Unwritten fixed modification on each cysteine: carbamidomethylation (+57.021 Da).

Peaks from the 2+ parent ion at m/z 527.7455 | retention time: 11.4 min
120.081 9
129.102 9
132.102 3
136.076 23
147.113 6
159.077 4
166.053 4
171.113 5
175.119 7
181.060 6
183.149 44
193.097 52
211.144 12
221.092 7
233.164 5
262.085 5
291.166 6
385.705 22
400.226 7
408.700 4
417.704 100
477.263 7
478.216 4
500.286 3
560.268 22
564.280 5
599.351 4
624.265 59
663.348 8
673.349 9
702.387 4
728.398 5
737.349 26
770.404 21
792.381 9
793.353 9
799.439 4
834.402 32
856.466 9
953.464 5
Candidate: GYPIGM[+15.9949]ESGK (confidence 0.99)
PTMs: oxidation on M6; Elemental formula: C45H71N11O16S; Error: -3.5 ppm; Share of listed intensity explained: 79%; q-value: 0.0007; Organism: Stylophora pistillata; Order not shown by the fragments: G1-Y2, G5-E7, S8-G9
Assigned peaks:
417.704: y8++
624.265: y6+
193.097: a2+
183.149: int(PI-CO)
834.402: y8+
737.349: y7+
136.076: imm. Y
560.268: y6-CH4SO+
385.705: y8-CH4SO++
770.404: y8-CH4SO+
211.144: int(PI)
129.102: y1-H2O+
673.349: y7-CH4SO+
221.092: b2+
147.113: y1+
291.166: y3+
171.113: int(IG)
408.700: y8-H2O++

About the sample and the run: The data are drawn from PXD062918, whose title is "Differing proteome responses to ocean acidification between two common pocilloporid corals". Sample origin: Stylophora pistillata. Conditions of this sample: material: whole body tissue; treatment: seawater pCO2 ~480 ppm (control); time: 62 days; medium: seawater at 28 C; method: Q Exactive HF, label-free. The peptides come from proteins digested with trypsin. Fragmentation technique: HCD.